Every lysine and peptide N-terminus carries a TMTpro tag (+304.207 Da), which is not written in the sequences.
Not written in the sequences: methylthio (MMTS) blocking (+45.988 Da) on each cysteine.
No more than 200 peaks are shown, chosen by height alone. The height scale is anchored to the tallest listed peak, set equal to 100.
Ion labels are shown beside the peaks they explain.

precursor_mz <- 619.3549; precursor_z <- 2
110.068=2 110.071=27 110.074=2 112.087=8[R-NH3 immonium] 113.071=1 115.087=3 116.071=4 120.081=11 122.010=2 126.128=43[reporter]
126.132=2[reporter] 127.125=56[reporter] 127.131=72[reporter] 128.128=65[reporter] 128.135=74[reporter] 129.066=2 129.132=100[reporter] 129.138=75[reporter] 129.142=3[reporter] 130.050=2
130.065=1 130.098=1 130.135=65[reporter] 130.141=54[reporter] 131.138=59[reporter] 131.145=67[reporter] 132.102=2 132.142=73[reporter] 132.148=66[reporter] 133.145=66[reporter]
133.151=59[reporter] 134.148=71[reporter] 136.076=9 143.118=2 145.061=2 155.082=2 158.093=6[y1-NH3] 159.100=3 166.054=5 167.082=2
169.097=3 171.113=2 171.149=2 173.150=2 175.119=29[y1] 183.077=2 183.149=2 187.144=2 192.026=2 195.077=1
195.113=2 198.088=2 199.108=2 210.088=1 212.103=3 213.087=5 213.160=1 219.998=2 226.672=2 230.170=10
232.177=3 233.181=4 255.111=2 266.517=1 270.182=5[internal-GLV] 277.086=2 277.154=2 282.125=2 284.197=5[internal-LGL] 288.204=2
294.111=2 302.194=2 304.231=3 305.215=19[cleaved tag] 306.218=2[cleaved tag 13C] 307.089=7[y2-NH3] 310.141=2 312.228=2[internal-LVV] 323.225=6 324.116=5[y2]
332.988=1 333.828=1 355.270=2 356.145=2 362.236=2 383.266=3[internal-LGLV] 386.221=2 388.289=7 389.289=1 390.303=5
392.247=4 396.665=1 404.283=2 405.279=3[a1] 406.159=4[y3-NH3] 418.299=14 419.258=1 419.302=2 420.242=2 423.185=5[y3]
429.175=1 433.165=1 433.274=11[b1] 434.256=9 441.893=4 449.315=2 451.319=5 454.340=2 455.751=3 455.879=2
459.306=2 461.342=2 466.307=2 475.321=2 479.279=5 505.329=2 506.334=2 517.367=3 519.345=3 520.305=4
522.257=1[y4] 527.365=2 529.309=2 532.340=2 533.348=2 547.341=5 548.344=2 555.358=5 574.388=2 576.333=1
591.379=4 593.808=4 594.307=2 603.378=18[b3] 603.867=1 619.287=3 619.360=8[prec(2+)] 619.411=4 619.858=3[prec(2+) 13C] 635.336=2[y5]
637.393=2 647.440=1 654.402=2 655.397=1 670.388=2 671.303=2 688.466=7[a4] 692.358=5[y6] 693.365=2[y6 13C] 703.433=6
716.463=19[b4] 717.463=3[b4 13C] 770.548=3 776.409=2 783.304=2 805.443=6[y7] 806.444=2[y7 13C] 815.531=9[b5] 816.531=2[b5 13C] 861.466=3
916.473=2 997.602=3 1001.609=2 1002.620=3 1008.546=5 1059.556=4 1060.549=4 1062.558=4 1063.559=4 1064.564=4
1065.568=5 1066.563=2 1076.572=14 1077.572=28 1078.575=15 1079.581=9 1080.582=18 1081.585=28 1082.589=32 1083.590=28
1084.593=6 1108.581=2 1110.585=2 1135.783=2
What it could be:
- QLGLVVCR (confidence 99%)
Precursor error: -4.4 ppm; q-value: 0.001; Taxon: Homo sapiens; Order not fixed by the main ion series: none

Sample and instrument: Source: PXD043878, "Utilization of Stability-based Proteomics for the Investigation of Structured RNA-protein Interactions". Organism(s): Homo sapiens. Cleavage enzyme: trypsin. The instrument in this experiment was Orbitrap Exploris 480; ions were fragmented by HCD.